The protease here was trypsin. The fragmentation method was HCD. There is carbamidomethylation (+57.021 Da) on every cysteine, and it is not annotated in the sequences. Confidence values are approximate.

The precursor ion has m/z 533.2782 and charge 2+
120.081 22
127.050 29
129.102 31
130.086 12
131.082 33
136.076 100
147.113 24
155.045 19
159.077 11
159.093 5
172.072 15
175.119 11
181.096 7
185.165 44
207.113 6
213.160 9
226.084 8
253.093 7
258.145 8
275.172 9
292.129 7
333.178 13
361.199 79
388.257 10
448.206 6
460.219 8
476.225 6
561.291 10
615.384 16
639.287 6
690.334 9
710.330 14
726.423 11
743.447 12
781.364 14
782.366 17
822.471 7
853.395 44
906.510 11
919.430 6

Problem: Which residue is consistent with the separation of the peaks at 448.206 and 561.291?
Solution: Delta = 113.085; match: leucine or isoleucine (L/I) (residue mass 113.084).

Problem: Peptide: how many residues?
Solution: The peptide has 9 residues.

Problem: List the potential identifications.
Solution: VIYELDGEK
Certainty: 99%
Could also be: none in contention

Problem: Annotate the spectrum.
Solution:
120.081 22 unassigned
127.050 29 unassigned
129.102 31 y1-H2O
130.086 12 y1-NH3
131.082 33 unassigned
136.076 100 imm Y
147.113 24 y1
155.045 19 unassigned
159.077 11 unassigned
159.093 5 unassigned
172.072 15 unassigned
175.119 11 unassigned
181.096 7 unassigned
185.165 44 a2
207.113 6 unassigned
213.160 9 b2
226.084 8 unassigned
253.093 7 unassigned
258.145 8 y2-H2O
275.172 9 unassigned
292.129 7 unassigned
333.178 13 y3
361.199 79 unassigned
388.257 10 unassigned
448.206 6 y4
460.219 8 unassigned
476.225 6 unassigned
561.291 10 y5
615.384 16 unassigned
639.287 6 unassigned
690.334 9 y6
710.330 14 unassigned
726.423 11 unassigned
743.447 12 unassigned
781.364 14 unassigned
782.366 17 unassigned
822.471 7 unassigned
853.395 44 y7
906.510 11 unassigned
919.430 6 unassigned
Another precursor seems to contribute: GNENFDHAAYDWR (3+), giving 172.072 -> b2 | 175.119 -> y1 | 361.199 -> y2 | 476.225 -> y3 | 639.287 -> y4 | 710.330 -> y5 | 781.364 -> y6